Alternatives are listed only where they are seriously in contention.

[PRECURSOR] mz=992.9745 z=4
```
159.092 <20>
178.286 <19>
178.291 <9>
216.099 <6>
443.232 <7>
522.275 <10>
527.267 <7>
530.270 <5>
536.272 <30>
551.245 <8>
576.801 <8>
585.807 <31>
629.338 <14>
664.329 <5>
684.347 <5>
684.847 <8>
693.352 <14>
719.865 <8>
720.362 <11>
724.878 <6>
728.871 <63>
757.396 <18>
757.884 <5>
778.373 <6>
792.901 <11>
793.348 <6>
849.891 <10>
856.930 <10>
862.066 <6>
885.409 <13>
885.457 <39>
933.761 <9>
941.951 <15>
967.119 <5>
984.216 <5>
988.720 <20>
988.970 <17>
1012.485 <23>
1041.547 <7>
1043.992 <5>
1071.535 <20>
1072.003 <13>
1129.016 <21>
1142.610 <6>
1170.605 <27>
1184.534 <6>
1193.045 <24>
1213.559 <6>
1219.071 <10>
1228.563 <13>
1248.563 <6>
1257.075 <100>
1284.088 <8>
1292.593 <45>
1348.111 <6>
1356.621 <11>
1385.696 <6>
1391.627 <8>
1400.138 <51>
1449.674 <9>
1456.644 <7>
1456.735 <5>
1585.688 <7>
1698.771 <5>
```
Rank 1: RNGTTVQQWVSQAGAQDC(+57.02)VLALENESNPHNLGGMMR
Posterior probability: 98%
Error: +5.4 ppm
Bonds covered: 22 of 35
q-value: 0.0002
From protein: Uncharacterized tRNA/rRNA methyltransferase YfiF (yfiF, P0AGJ6)
Taxon: Escherichia coli
Residues the ladder does not order: R1-T5, D17-V19, N24-E25, S26-N27, P28-H29, G32-R36
Matched peaks:
- imm(W), 159.092
- int SQ, 216.099
- b8²⁺, 443.232
- b9-H2O²⁺, 527.267
- b5, 530.270
- b9²⁺, 536.272
- y5, 551.245
- b10-H2O²⁺, 576.801
- b10²⁺, 585.807
- b6, 629.338
- y6, 664.329
- b12-H2O²⁺, 684.347
- b12-H2O²⁺ iso1, 684.847
- b12²⁺, 693.352
- b13-H2O²⁺, 719.865
- b13-NH3²⁺, 720.362
- b13²⁺, 728.871
- b7, 757.396
- y7, 778.373
- b15²⁺, 792.901
- y14²⁺, 793.348
- y15²⁺, 849.891
- b16²⁺, 856.930
- y24³⁺, 862.066
- y16²⁺, 885.409
- b8, 885.457
- y26³⁺, 933.761
- y17²⁺, 941.951
- precursor-NH3⁴⁺, 988.720
- precursor-NH3⁴⁺ iso1, 988.970
- y9, 1012.485
- b19²⁺, 1043.992
- b9, 1071.535
- y20²⁺, 1129.016
- a10, 1142.610
- b10, 1170.605
- y21-NH3²⁺, 1184.534
- y21²⁺, 1193.045
- y11, 1213.559
- y22²⁺, 1228.563
- y23-NH3²⁺, 1248.563
- y23²⁺, 1257.075
- y24-NH3²⁺, 1284.088
- y24²⁺, 1292.593
- y25-NH3²⁺, 1348.111
- y25²⁺, 1356.621
- b12, 1385.696
- y26-NH3²⁺, 1391.627
- y26²⁺, 1400.138
- y27²⁺, 1449.674
- y13, 1456.644
- b13, 1456.735
- y14, 1585.688
- y15, 1698.771

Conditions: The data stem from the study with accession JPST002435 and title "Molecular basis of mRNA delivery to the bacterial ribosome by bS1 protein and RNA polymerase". The sample analysed here came from Escherichia coli. The sample: fraction: peptide SEC fraction 6. Proteolysis was carried out with trypsin. Spectra were recorded on Orbitrap Fusion Lumos using HCD fragmentation.